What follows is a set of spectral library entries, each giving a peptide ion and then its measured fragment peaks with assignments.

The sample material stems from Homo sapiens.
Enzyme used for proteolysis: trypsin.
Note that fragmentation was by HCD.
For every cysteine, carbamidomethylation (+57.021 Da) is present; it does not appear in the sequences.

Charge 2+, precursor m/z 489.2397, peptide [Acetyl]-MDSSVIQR
104.053	483	immonium M
110.072	81	?
113.108	33	?
114.111	83	?
116.071	28	?
117.115	48	?
120.081	84	?
121.122	32	?
129.103	95	?
130.087	56	?
136.076	117	?
141.103	31	?
146.064	728	a1
147.113	52	?
157.061	71	internal-SS-H2O
158.093	30	y1-NH3
159.113	50	?
173.129	43	?
174.059	672	b1
175.072	150	internal-SS
175.119	360	y1
183.113	89	?
185.056	43	internal-DS-H2O
203.067	61	internal-DS
221.577	30	?
221.593	48	?
242.151	35	internal-IQ
244.094	32	?
254.078	114	?
256.130	32	?
269.125	35	?
272.088	116	?
272.173	31	?
286.152	130	y2-NH3
289.086	337	b2
303.178	225	y2
348.123	34	a3
353.699	65	?
358.107	122	b3-H2O
371.157	69	?
386.744	30	?
389.167	37	internal-DSSV
399.236	70	y3-NH3
416.262	619	y3
427.129	174	?
436.278	30	?
445.140	101	b4-H2O
500.283	34	?
515.331	438	y4
582.864	47	?
602.363	590	y5
609.335	57	?
653.373	30	?
671.384	39	y6-H2O
687.311	29	?
689.395	624	y6
706.389	130	?
768.403	37	?
777.429	30	?
786.412	195	y7-H2O
804.422	999	y7
864.463	58	?
887.443	32	?
958.479	42	?
P(correct): 0.99

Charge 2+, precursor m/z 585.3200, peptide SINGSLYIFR
101.072	41	?
102.055	32	?
104.053	72	?
110.072	206	?
120.081	250	immonium F
127.087	18	?
128.107	71	?
129.102	209	?
130.065	58	?
130.086	63	?
136.076	175	immonium Y
141.102	18	?
143.118	36	?
147.113	93	?
155.081	18	?
158.092	48	y1-NH3
159.092	59	?
167.081	52	?
170.060	28	?
171.113	32	?
172.072	41	internal-NG
173.129	999	a2
175.119	223	y1
181.097	33	?
185.093	36	?
187.108	46	?
190.053	29	?
191.085	29	?
197.129	31	?
199.180	18	?
201.123	172	b2
213.087	29	?
215.139	33	?
218.150	39	?
228.134	34	internal-IN
240.134	36	internal-GSL-H2O
241.092	48	?
244.166	35	?
249.160	35	internal-LY-CO
258.144	29	internal-GSL
277.155	37	internal-LY
305.160	61	y2-NH3
314.707	27	?
317.219	29	?
322.187	76	y2
333.193	17	?
338.184	18	?
354.177	18	b4-H2O
377.144	28	?
435.271	86	y3
456.292	70	?
530.776	28	?
532.300	39	?
574.290	30	?
579.312	52	?
592.263	19	?
598.334	147	y4
628.407	69	?
711.427	75	?
798.443	61	y6
855.473	107	y7
923.470	28	?
952.494	119	y8-NH3
969.515	340	y8
P(correct): 0.99